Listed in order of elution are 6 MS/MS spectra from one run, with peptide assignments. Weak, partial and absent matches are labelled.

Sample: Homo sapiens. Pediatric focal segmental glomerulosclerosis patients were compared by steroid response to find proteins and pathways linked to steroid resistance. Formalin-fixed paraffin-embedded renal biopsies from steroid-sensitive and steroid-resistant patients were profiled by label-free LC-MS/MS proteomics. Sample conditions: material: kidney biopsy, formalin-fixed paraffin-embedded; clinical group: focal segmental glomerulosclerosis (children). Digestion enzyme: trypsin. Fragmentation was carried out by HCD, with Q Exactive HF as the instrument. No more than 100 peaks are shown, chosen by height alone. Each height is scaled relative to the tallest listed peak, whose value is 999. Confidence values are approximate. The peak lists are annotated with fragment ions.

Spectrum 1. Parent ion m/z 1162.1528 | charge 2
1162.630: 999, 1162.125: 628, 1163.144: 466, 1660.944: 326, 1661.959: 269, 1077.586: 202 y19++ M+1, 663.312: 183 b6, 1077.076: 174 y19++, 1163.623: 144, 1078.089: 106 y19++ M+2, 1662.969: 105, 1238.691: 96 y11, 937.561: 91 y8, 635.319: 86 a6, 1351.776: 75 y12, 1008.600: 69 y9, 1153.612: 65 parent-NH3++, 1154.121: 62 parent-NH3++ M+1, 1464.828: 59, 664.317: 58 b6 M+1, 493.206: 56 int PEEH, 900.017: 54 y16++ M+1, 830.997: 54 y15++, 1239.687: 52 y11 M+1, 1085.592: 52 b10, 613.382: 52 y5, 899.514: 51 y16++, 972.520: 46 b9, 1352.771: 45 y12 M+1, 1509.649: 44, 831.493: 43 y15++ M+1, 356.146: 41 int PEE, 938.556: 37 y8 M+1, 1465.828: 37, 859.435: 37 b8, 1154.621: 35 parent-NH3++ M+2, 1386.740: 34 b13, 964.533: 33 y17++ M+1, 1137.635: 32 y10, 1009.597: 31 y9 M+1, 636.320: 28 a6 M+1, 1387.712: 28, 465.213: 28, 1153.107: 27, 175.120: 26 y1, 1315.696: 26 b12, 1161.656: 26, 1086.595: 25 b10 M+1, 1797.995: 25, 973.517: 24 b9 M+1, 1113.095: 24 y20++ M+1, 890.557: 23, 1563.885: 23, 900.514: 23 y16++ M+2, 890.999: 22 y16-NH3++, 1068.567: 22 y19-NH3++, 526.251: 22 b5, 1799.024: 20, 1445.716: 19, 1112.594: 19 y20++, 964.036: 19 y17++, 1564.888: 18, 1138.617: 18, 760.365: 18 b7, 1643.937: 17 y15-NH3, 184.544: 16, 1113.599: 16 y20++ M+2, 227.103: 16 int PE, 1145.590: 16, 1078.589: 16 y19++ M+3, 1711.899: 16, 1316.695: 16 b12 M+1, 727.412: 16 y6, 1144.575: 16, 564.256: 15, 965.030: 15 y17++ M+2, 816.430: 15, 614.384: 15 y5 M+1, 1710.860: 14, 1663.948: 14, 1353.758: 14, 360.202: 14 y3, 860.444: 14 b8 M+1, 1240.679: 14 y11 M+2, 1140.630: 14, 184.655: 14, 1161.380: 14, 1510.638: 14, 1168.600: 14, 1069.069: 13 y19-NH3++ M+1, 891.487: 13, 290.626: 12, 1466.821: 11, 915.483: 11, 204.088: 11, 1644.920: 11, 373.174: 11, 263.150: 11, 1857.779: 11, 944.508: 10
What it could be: {"VAPEEHPVLLTEAPLNPK[Dimethyl]ANR": "probable"}

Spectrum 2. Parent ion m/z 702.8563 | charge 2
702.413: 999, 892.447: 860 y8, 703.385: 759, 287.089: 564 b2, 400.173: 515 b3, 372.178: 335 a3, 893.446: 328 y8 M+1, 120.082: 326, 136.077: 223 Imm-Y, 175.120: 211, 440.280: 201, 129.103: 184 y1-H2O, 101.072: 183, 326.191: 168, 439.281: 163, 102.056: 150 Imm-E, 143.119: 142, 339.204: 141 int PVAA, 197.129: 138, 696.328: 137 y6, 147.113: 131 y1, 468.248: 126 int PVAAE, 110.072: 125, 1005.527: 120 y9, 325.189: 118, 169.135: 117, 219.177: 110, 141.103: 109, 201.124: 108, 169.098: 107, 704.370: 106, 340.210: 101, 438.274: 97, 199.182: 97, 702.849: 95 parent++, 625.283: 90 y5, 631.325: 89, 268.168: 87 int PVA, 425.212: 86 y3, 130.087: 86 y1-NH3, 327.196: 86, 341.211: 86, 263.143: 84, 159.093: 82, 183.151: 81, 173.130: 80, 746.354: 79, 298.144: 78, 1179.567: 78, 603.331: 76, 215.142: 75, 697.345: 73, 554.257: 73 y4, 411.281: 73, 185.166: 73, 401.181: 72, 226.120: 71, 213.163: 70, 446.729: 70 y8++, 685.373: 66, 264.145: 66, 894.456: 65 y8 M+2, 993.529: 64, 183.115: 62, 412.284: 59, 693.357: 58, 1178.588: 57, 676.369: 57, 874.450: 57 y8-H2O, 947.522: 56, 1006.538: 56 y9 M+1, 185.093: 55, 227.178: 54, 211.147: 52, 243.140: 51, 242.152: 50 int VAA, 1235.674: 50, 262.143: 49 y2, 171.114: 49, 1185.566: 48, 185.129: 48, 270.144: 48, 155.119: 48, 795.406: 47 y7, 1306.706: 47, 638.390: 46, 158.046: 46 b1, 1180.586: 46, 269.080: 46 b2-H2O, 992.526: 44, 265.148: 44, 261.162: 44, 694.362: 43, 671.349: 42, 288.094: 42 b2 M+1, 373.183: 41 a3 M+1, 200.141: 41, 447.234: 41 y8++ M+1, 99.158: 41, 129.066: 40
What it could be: {"[Formyl]-EEIIPVAAEYDK": "probable"}

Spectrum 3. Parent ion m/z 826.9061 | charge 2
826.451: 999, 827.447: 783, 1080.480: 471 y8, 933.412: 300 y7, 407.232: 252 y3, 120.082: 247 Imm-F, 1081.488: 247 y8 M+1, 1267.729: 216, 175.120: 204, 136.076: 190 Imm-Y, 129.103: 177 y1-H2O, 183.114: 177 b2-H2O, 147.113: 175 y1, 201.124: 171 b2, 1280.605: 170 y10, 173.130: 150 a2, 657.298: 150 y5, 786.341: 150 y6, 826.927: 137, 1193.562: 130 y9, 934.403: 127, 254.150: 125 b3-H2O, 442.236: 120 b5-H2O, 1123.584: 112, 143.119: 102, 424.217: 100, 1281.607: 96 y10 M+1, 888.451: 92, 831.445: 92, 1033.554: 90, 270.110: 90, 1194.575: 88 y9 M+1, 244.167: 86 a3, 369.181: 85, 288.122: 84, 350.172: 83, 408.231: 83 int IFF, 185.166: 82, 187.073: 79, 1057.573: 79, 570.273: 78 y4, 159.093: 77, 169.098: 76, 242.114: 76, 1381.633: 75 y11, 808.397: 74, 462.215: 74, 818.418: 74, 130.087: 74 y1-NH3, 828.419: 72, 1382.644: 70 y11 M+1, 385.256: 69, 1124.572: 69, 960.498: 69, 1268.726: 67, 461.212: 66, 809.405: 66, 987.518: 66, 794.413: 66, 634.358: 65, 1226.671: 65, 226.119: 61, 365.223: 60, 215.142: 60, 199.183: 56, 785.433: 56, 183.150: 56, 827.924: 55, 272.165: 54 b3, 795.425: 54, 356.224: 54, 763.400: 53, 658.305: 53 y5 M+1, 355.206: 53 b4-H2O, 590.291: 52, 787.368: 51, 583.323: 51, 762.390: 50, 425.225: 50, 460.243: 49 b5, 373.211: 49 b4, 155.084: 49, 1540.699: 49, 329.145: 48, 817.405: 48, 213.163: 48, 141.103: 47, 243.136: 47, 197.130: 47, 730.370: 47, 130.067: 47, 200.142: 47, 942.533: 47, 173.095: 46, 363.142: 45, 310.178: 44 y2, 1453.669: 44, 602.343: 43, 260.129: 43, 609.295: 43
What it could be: {"ISATSIFFESM[Dioxidation]PYK": "probable"}

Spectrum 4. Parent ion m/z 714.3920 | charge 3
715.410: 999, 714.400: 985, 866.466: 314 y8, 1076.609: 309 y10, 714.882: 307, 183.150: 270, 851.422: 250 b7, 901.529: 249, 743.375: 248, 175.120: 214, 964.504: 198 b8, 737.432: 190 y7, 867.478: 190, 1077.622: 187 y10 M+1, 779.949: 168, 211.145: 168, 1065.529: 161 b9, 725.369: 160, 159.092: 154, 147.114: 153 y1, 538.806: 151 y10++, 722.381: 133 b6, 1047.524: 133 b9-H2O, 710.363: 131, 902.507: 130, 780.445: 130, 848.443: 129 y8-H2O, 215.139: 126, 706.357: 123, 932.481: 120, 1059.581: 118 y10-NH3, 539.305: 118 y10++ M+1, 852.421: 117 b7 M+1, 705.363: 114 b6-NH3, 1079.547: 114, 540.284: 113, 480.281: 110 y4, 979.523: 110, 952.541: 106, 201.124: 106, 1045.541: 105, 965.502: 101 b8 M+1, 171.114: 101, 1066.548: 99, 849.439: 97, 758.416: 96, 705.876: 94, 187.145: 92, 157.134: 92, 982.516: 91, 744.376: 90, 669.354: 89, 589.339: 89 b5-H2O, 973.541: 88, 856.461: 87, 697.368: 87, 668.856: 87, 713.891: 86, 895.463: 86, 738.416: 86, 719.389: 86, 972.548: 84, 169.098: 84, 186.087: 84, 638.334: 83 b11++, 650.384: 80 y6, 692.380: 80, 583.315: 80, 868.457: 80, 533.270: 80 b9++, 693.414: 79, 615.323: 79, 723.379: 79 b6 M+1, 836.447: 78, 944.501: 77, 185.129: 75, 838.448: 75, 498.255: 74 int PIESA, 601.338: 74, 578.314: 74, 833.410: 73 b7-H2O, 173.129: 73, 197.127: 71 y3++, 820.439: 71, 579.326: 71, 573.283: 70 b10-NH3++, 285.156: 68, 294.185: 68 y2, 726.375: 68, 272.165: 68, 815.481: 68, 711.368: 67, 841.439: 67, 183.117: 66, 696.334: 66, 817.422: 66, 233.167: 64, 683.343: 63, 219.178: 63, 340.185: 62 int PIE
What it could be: {"VK[Methyl]TYTDELTPIESAVSVFK": "possible", "VKTYTD[Methyl]ELTPIESAVSVFK": "unlikely"}
Localization is not certain.

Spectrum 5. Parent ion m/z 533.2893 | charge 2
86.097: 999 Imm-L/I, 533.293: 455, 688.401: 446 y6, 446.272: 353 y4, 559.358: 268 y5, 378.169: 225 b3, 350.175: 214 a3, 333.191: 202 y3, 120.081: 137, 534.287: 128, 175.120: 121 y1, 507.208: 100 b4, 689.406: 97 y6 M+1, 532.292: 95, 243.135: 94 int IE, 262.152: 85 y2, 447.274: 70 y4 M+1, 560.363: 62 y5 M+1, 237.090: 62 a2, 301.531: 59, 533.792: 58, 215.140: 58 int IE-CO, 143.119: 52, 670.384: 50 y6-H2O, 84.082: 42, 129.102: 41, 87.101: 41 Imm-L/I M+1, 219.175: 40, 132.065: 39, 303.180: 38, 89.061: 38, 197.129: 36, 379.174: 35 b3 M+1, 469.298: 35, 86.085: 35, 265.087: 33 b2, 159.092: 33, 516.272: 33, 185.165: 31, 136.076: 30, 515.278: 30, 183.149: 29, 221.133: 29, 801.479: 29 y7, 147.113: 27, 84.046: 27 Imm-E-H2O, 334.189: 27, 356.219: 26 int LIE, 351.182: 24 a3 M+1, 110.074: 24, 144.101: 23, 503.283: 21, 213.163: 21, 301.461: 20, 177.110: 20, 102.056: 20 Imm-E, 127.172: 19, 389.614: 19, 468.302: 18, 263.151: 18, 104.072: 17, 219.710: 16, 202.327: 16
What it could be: {"C[Trioxidation]LIEILASR": "probable"}

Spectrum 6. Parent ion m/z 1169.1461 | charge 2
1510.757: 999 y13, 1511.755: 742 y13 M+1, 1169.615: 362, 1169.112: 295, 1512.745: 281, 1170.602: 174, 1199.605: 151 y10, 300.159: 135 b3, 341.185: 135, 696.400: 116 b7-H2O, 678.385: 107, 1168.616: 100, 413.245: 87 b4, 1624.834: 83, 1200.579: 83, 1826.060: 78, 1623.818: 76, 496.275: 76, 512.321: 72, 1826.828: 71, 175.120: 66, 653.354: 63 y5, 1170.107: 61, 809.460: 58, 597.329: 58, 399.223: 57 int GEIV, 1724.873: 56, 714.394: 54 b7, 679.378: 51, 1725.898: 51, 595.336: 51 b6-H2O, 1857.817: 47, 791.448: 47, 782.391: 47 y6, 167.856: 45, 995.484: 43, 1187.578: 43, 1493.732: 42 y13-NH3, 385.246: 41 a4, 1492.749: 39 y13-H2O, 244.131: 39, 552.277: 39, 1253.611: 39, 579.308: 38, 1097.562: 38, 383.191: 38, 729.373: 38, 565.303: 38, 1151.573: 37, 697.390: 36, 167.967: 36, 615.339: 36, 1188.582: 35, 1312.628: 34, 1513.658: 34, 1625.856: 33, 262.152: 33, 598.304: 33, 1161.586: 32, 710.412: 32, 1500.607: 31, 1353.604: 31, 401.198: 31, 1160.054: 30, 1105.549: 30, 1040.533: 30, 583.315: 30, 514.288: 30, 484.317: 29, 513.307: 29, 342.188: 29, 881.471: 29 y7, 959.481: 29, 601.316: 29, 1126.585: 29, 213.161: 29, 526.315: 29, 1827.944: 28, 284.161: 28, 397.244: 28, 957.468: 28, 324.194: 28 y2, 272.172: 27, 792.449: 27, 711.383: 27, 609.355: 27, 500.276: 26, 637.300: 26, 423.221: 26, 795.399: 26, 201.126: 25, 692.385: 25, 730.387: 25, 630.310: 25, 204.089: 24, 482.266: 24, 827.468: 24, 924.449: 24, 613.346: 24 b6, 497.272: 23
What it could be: {"LGEIVTTIPTIGFNVETVEYK[Methyl]": "unlikely", "LGEIVTTIPTIGFNVETVE[Methyl]YK": "unlikely"}
Localization is not certain.